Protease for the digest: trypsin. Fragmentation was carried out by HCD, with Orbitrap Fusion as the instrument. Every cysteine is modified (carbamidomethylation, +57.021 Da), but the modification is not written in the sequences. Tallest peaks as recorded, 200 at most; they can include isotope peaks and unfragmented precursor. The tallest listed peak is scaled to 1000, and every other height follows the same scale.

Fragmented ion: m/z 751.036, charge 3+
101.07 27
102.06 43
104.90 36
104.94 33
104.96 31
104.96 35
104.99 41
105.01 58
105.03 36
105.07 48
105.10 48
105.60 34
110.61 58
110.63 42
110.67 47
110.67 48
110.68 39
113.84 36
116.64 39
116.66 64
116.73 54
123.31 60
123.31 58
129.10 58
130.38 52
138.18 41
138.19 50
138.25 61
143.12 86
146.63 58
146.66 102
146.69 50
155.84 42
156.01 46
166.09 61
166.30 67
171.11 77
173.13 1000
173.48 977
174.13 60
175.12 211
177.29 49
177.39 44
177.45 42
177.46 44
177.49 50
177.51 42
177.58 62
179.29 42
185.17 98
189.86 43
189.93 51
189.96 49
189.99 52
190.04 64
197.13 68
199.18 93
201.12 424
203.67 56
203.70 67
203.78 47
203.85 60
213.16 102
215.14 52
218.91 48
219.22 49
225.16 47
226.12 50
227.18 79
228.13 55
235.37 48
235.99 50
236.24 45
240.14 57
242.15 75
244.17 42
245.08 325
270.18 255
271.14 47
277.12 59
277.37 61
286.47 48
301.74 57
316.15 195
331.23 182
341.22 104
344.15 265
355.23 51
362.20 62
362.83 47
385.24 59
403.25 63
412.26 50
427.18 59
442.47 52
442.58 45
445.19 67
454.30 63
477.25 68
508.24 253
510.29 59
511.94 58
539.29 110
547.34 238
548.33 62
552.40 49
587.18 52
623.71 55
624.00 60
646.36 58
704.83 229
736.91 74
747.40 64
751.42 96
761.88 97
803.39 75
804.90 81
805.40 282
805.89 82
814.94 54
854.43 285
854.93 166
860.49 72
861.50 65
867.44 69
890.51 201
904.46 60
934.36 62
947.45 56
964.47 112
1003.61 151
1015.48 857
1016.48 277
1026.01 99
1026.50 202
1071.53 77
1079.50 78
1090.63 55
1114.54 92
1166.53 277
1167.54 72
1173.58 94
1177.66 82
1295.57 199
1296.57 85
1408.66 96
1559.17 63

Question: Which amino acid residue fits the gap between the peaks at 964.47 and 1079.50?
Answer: The residue mass of aspartate (D) is 115.03, which matches the gap of 115.03.

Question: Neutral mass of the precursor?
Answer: The value is 2250.086 Da, the product of (m/z − 1.00728) and 3.

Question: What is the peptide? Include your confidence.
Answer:
#1 SLDEVVSLLESDCQEPFKR (secure)

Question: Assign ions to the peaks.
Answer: y1 175.12, y4 547.34, y7 964.47, y8 1079.50, y9 1166.53, y10 1295.57, y11 1408.66, y11++ 704.83, y13++ 804.90, y14++ 854.43, b2 201.12, b3 316.15, b4 445.19, y7-NH3 947.45, b4-H2O 427.18, a2 173.13, DEV internal 344.15, imm(Q) 101.07, imm(E) 102.06, a2 13C 174.13, y14++ 13C 854.93, y9 13C 1167.54, y10 13C 1296.57

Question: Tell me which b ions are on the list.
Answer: b2, b3 and b4.

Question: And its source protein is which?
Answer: Threonine--tRNA ligase (thrS, Q728R5), residues 618 to 636.

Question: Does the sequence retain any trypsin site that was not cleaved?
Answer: n = 1; after K18.